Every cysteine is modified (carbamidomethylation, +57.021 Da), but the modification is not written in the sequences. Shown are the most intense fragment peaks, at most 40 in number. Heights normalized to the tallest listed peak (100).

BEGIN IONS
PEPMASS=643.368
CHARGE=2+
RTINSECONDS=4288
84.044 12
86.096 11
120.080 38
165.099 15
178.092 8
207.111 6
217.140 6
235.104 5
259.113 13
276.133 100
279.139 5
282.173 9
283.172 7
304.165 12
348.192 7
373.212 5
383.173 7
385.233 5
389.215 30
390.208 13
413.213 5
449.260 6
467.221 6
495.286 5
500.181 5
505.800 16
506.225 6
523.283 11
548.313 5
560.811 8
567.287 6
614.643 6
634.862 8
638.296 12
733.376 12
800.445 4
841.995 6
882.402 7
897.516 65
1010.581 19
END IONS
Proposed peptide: FQIPLQIAAER
Estimated confidence: good
PTMs: none
Intensity explained: 60%
Cleavages seen: 3 of 10
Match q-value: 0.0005
Observed mass: 1284.721 Da
Residues whose order the peaks leave open: F1-Q2, P4-A9, E10-R11
Explained peaks: 84.044 -> imm(E-H2O); 86.096 -> imm(L/I); 120.080 -> imm(F); 276.133 -> b2; 304.165 -> y2; 389.215 -> b3; 449.260 -> y8 2+; 505.800 -> y9 2+; 634.862 -> parent-NH3 2+; 897.516 -> y8; 1010.581 -> y9

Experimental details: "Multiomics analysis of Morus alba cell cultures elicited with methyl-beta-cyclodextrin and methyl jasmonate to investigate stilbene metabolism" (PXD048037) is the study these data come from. In terms of species, the sample is from Morus alba. Morus alba cell suspension cultures were elicited with methyl-beta-cyclodextrin plus methyl jasmonate to study stilbene biosynthesis. Elicited and control cultures were sampled over a time course, and label-free proteomics was run at 24, 48 and 72 hours alongside RNA-seq used to reannotate the genome. Recorded for this sample: material: suspension culture cells; extract: total protein, phenol extraction, tryptic digest; treatment: control (unelicited); time: 72 h. Proteins were digested with trypsin. Instrument used: 6550 iFunnel Q-TOF LC/MS. Fragmentation used: CID.